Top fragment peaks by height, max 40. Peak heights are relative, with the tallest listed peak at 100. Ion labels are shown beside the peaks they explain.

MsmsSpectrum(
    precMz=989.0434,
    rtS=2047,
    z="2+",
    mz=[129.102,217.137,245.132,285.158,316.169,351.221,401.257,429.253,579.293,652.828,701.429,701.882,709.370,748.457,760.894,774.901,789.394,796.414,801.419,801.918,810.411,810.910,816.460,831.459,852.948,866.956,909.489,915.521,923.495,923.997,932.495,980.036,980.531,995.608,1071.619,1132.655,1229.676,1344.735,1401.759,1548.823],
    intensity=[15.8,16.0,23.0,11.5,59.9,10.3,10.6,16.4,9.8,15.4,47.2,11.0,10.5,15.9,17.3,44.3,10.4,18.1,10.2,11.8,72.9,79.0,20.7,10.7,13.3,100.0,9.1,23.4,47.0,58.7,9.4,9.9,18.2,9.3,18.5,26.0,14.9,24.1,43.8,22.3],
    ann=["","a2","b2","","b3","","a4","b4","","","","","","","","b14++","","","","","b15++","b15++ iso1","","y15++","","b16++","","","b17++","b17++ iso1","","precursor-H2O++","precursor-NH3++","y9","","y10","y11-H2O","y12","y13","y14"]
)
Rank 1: MLALFGPDHATRTHAIIL 0.99
Elemental formula: C90H145N25O23S | Calculated mass: 1976.0666 Da | Precursor mass error: +2.9 ppm | Share of listed intensity explained: 70% | Cleavages seen: 11 of 17 | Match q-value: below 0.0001 | Organism: Akkermansia muciniphila

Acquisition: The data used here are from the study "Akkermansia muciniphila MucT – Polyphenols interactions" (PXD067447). Derived from Akkermansia muciniphila ATCC BAA-835. Digestion was done with trypsin. Spectra were recorded on Orbitrap Exploris 480 using HCD fragmentation.